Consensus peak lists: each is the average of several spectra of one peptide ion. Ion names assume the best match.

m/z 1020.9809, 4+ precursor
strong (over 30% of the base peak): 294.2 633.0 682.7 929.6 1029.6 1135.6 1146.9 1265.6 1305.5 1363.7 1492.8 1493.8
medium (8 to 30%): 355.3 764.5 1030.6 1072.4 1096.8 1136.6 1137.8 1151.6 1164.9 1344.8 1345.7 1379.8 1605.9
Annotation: 294.2 is y2 +FK | 1029.6 is y9 | 1344.8 is y12 +SNN | 1146.9 is y20++ | 764.5 is b6 | 1135.6 is b9 +LEE | 633.0 is b10++ +E | 1363.7 is b11 +V | 682.7 is b11++ | 1492.8 is b12 +E | 1605.9 is b13 +L | 1305.5 is b22++ | 1137.8 is y20-H2O++ | 1030.6 is y9 M+1 | 1136.6 is b9 M+1 | 1493.8 is b12 M+1
Candidate peptides:
#1 IYESDRLEEEVELLATSSMHEFQSNNTGSYLDVFK [90%]
PTMs: none | Formula: C178H270N44O64S | Monoisotopic mass: 4079.8946 Da | Matched intensity: 75% | Bond coverage: 11 of 34 | Stretches of unproven order: I1-R6, L7-E9, L14-A15, T16-F22, S24-N26, T27-V33, F34-K35

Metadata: The sample was sourced from Zea mays. Fragmentation method: HCD. Fragment m/z values are accurate only to about 0.5.